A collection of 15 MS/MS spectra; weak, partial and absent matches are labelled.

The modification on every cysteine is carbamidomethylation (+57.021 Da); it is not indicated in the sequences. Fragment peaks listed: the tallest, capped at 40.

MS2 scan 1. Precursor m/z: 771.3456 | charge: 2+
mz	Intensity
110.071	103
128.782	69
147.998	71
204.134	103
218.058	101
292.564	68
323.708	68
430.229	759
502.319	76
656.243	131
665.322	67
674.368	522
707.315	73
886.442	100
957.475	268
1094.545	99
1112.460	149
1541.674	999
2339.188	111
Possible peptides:
1. GCETHAFTAHPEGK (90%)
Molecular formula: C65H96N20O22S
Bonds covered: 6 of 13
Protein match: Tyrosine-protein kinase JAK3 (JAK3, P52333)
Residues: 1104-1117
Matched peaks:
1541.674  prec
430.229  y_4
957.475  y_9
1112.460  b_10
656.243  b_6
110.071  Imm-H
204.134  y_2
218.058  b_2
886.442  y_8
1094.545  y_10

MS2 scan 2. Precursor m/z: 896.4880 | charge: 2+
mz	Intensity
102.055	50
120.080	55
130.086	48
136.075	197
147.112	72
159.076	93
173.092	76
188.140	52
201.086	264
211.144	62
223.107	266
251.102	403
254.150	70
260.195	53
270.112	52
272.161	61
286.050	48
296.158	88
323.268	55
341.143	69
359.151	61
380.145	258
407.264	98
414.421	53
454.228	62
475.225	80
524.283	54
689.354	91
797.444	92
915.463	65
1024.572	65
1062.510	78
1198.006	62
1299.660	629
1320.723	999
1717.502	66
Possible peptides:
1. EALGTPGAANLYQVFIK (90%)
Molecular formula: C83H130N20O24
Bonds covered: 7 of 16
Protein match: Proto-oncogene vav (VAV1, P15498)
Residues: 256-272
Matched peaks:
1320.723  y_12
201.086  b_2
136.075  Imm-Y
407.264  y_3
159.076  internal GT
797.444  y_6
296.158  b_3-H2O
173.092  a_2
147.112  y_1
1024.572  y_8
454.228  b_5-H2O
120.080  Imm-F
524.283  internal PGAANL
260.195  y_2
102.055  a_1
130.086  y_1-NH3

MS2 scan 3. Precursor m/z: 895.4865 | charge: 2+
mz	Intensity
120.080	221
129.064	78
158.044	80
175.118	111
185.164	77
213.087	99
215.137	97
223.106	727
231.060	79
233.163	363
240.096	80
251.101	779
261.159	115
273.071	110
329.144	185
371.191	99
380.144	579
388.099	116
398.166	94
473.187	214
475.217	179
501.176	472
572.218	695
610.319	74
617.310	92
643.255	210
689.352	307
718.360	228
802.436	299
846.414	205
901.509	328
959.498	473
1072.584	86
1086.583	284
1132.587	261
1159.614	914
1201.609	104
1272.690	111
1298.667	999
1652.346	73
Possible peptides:
1. FLEQLSILQTWQQR (99%)
Molecular formula: C82H128N22O23
Bonds covered: 8 of 13
Protein match: F-BAR and double SH3 domains protein 1 (FCHSD1, Q86WN1)
Residues: 18-31
Matched peaks:
1159.614  y_9
959.498  y_7
233.163  a_2
718.360  y_5
120.080  Imm-F
846.414  y_6
261.159  b_2
175.118  y_1
1272.690  y_10
371.191  internal LEQ
617.310  y_4
1072.584  b_9

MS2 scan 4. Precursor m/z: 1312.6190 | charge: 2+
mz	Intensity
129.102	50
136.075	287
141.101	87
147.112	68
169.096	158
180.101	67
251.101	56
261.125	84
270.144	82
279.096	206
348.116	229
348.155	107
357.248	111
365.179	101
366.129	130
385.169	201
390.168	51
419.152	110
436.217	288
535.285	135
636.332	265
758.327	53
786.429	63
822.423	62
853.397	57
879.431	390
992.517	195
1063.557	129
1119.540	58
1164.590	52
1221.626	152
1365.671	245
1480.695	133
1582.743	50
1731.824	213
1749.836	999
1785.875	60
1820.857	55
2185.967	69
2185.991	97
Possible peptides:
1. LM(+15.99)EQYGTPNNIDIWM(+15.99)GGVSEPLK (90%)
Molecular formula: C115H178N28O38S2
Bonds covered: 7 of 22
Protein match: Myeloperoxidase (MPO, P05164)
Residues: 630-652
Matched peaks:
136.075  Imm-Y
357.248  y_3
261.125  b_2
147.112  y_1
786.429  y_8
1785.875  y_16
1119.540  y_10
390.168  b_3
129.102  y_1-H2O

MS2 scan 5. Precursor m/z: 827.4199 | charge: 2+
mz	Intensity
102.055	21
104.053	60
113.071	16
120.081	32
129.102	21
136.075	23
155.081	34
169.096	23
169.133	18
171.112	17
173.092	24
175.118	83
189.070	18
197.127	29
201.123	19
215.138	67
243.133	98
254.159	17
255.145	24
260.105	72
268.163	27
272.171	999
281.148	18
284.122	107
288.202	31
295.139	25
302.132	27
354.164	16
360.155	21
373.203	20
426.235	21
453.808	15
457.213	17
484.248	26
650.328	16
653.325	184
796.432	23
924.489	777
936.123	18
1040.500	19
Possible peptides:
1. LEAGMLDPPFVPDPR (90%)
Molecular formula: C75H116N18O22S
Bonds covered: 5 of 14
Protein match: G protein-coupled receptor kinase 5 (GRK5, P34947)
Residues: 456-470
Matched peaks:
272.171  y_2
924.489  y_8
653.325  internal PPFVPD
243.133  b_2
175.118  y_1
260.105  internal AGM
215.138  a_2
104.053  Imm-M
120.081  Imm-F
197.127  internal VP
484.248  y_4
255.145  y_2-NH3
102.055  Imm-E
360.155  internal MLD
169.133  internal VP-CO
189.070  internal GM
254.159  y_2-H2O
457.213  internal MLDP

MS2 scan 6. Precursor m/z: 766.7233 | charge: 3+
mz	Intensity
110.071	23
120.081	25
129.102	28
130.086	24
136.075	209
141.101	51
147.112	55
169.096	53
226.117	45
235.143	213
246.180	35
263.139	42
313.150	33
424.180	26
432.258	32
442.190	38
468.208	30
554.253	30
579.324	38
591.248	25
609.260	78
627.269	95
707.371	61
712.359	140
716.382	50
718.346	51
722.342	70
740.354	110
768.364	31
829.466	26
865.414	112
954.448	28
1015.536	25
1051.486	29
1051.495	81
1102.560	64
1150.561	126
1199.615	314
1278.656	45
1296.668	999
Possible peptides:
1. YVPAGSEGAGLPPSGELHFWVK (99%)
Molecular formula: C108H156N26O30
Bonds covered: 11 of 21
Protein match: Synaptotagmin-like protein 1 (SYTL1, Q8IYJ3)
Residues: 408-429
Matched peaks:
1296.668  y_11
1199.615  y_10
235.143  a_2
136.075  Imm-Y
1102.560  y_9
147.112  y_1
169.096  internal PA
141.101  internal PA-CO
716.382  y_5
1278.656  y_11-H2O
226.117  internal PAG
263.139  b_2
579.324  y_4
442.190  internal PAGSE
246.180  y_2
313.150  internal PAGS
432.258  y_3
468.208  internal PPSGE
129.102  y_1-H2O
829.466  y_6
1015.536  y_8
120.081  Imm-F
130.086  y_1-NH3
110.071  Imm-H

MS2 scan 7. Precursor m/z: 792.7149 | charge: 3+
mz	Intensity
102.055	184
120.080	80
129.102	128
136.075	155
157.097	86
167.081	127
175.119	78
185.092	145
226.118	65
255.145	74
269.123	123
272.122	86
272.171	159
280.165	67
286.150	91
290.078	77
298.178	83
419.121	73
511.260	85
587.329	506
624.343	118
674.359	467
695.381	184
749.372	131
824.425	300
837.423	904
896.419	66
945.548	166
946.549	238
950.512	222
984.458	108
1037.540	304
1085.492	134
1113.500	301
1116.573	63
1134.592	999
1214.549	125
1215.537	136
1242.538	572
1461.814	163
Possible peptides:
1. ERPQLAECEEPSIYSPAFPR (99%)
Molecular formula: C104H158N28O34S
Bonds covered: 15 of 19
Protein match: Membrane-associated phosphatidylinositol transfer protein 1 (PITPNM1, O00562)
Residues: 882-901
Matched peaks:
1134.592  y_10
837.423  y_7
1242.538  b_10
587.329  y_5
674.359  y_6
1037.540  y_9
1113.500  b_9
824.425  b_7
950.512  y_8
102.055  a_1
695.381  b_6
272.171  y_2
136.075  Imm-Y
185.092  internal PS
167.081  internal PS-H2O
1214.549  a_10
269.123  b_2-NH3
624.343  b_5
984.458  b_8
286.150  b_2
157.097  internal PS-CO
511.260  b_4
120.080  Imm-F
175.119  y_1
290.078  internal EC
255.145  y_2-NH3
419.121  internal ECE
226.118  internal PQ
1116.573  y_10-H2O

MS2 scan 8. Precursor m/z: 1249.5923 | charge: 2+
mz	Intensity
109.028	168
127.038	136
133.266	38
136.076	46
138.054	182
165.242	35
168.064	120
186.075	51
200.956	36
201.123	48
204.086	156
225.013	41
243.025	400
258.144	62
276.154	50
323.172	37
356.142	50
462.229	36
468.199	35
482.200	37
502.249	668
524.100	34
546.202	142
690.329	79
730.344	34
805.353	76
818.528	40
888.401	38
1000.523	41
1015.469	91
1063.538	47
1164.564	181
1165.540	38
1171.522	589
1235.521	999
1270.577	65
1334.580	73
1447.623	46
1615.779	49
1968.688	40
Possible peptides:
1. LSLGTGSSYGLQVPWM(+15.99)DSTPEEK (90%)
Molecular formula: C109H168N26O39S
Bonds covered: 7 of 22
Protein match: Synaptotagmin-like protein 1 (SYTL1, Q8IYJ3)
Residues: 512-534
Matched peaks:
1235.521  y_10
502.249  y_4
1171.522  y_10-CH4SO
546.202  internal PWM(+15.99)D
690.329  y_6
805.353  y_7
1334.580  y_11
258.144  y_2-H2O
356.142  internal PEE
276.154  y_2
201.123  b_2
136.076  Imm-Y

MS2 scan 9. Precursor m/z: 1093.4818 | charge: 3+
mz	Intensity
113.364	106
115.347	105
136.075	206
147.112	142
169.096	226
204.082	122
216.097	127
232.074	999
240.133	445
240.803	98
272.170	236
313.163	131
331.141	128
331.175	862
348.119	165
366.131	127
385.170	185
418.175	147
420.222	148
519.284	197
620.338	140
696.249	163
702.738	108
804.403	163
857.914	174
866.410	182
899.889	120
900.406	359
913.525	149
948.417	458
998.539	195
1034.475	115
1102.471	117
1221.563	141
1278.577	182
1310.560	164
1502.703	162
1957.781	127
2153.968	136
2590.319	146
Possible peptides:
1. ACVSQLNGM(+15.99)VFCPHCGEDASEAQEVTIPR (90%)
Molecular formula: C134H212N40O48S4
Bonds covered: 7 of 28
Protein match: Histone-lysine N-methyltransferase EHMT2 (EHMT2, Q96KQ7)
Residues: 522-550
Matched peaks:
232.074  b_2
948.417  y_17^2
272.170  y_2
1310.560  y_23^2
418.175  b_4
331.141  b_3
204.082  a_2
899.889  y_16^2

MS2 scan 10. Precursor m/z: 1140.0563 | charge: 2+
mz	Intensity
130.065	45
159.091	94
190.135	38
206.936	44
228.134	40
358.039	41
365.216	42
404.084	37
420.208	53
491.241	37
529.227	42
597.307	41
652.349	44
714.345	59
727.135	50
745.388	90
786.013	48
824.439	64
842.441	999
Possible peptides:
1. VAGWGFVSDFEELPPGLMEAK (60%)
Matched peaks:
842.441  y_8
159.091  Imm-W
745.388  y_7
824.439  y_8-H2O
365.216  internal LPPG
228.134  b_3

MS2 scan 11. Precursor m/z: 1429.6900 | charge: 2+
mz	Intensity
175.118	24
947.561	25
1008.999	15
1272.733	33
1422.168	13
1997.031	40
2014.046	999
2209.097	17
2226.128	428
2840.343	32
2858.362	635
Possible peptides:
1. SQQSSDPDPNCVDRPVEGYLAVAVVR (60%)
Matched peaks:
2014.046  y_18
2858.362  prec
2226.128  y_20
1997.031  y_18-NH3
1272.733  y_12
947.561  y_9
175.118  y_1
2209.097  y_20-NH3

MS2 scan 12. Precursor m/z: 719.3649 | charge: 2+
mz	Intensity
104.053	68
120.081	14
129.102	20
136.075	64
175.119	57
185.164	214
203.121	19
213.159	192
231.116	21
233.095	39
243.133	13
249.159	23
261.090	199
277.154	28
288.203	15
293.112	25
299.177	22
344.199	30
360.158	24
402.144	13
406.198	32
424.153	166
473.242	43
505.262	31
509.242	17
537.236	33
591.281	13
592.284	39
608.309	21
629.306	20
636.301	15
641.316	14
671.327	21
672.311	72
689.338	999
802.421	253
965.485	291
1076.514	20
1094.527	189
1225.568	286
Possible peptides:
1. LVMEYLPSGCLR (99%)
Molecular formula: C63H104N16O18S2
Bonds covered: 8 of 11
Protein match: Tyrosine-protein kinase JAK3 (JAK3, P52333)
Residues: 900-911
Matched peaks:
689.338  y_6
965.485  y_8
1225.568  y_10
802.421  y_7
185.164  a_2
261.090  internal ME
213.159  b_2
1094.527  y_9
424.153  internal MEY
672.311  y_6-NH3
104.053  Imm-M
136.075  Imm-Y
175.119  y_1
473.242  b_4
592.284  y_5
233.095  internal ME-CO
537.236  internal MEYL
406.198  internal EYL
344.199  b_3
277.154  internal YL
293.112  internal EY
360.158  internal VME
249.159  internal YL-CO
671.327  y_6-H2O
608.309  a_5
231.116  internal VM
1076.514  y_9-H2O
203.121  internal VM-CO
636.301  b_5
288.203  y_2
402.144  internal PSGC

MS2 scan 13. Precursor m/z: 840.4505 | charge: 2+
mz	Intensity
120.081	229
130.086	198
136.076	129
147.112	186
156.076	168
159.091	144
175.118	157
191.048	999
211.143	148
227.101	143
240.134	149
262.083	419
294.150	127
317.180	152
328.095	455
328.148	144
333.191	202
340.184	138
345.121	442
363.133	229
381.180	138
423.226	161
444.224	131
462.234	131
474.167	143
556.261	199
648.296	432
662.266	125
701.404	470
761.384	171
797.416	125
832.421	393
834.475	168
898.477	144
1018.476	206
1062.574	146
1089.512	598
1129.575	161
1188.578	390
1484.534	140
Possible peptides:
1. LPETIDLGALYLSM(+15.99)K (90%)
Molecular formula: C76H126N16O24S
Bonds covered: 6 of 14
Protein match: Pleckstrin (PLEK, P08567)
Residues: 120-134
Matched peaks:
130.086  y_1-NH3
147.112  y_1
834.475  y_8-CH4SO
423.226  b_4-H2O
317.180  y_3-CH4SO
211.143  b_2
1062.574  y_10-CH4SO
898.477  y_8
381.180  y_3
340.184  b_3
136.076  Imm-Y
294.150  y_2

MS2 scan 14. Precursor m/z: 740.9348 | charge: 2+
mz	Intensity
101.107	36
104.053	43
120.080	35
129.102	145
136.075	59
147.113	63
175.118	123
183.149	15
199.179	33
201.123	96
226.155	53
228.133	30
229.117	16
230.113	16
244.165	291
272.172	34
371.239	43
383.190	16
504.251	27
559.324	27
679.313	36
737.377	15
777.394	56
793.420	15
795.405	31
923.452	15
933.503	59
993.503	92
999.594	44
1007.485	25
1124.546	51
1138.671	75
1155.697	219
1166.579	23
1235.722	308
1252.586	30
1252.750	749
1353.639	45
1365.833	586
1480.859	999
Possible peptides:
1. DLPPAALLYRPVR (90%)
Molecular formula: C69H113N19O17
Bonds covered: 5 of 12
Protein match: Constitutive coactivator of PPAR-gamma-like protein 1 (FAM120A, Q9NZB2)
Residues: 594-606
Matched peaks:
1480.859  prec
1252.750  y_11
1365.833  y_12
1235.722  y_11-NH3
1155.697  y_10
175.118  y_1
201.123  a_2
1138.671  y_10-NH3
136.075  Imm-Y
371.239  y_3
229.117  b_2

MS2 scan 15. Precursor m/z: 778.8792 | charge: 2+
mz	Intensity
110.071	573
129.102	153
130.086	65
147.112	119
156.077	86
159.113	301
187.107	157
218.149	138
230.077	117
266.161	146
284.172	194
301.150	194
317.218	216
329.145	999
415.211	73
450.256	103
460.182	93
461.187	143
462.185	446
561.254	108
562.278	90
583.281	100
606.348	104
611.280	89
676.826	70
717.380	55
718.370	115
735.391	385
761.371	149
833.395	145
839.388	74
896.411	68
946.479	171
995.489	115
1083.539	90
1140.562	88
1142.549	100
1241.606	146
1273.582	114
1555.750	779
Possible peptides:
1. SVETGHLDGVFMHK (99%)
Molecular formula: C68H105N19O21S
Bonds covered: 12 of 13
Matched peaks:
110.071  Imm-H
159.113  a_2
284.172  y_2
946.479  y_8
187.107  b_2
129.102  y_1-H2O
266.161  y_2-H2O
1241.606  y_11
833.395  y_7
147.112  y_1
995.489  b_10
718.370  y_6
1273.582  b_12
1142.549  b_11
583.281  a_6
562.278  y_4
1083.539  y_9
611.280  b_6
1140.562  y_10
839.388  b_8
415.211  y_3
676.826  y_12-H2O^2
896.411  b_9
130.086  y_1-NH3

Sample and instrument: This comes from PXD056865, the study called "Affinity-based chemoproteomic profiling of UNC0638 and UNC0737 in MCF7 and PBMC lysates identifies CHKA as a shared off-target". Species sampled: Homo sapiens. Protease for the digest: trypsin. Instrument for these spectra: Q Exactive. Note that fragments of known charge are reported as if singly charged.